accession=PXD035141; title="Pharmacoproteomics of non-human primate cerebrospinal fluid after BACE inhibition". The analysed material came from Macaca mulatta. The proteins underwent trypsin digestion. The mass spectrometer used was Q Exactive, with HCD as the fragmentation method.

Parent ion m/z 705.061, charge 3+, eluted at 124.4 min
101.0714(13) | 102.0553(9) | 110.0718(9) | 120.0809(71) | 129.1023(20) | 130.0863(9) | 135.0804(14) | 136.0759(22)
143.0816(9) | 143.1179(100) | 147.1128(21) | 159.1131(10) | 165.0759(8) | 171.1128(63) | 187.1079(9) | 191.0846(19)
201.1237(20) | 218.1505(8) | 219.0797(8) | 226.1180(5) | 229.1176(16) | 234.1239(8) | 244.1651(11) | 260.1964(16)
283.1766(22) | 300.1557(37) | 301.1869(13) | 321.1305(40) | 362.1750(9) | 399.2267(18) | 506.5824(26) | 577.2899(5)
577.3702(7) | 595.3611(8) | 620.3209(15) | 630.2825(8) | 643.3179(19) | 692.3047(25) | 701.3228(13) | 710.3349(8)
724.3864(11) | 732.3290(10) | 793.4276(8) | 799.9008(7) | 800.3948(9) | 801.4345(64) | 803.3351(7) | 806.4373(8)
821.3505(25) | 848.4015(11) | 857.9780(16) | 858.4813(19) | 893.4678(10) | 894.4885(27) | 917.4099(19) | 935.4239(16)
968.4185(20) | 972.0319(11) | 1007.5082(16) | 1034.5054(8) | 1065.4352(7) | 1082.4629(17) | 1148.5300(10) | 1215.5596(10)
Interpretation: AVEVLPK[+57.0215]AGALNSNDAFVLK
Reliability: medium
Annotated peaks:
102.0553	imm E
120.0809	imm F
129.1023	y1-H2O
130.0863	y1-NH3
143.1179	a2
147.1128	y1
171.1128	b2
201.1237	internal VE-CO
229.1176	internal VE
260.1964	y2
283.1766	internal PK[+57.0215]
300.1557	b3
399.2267	b4
577.3702	y5
801.4345	y15++
806.4373	y7
857.9780	y16++
858.4813	y16++ 13C
893.4678	y8
972.0319	y18++
1007.5082	y9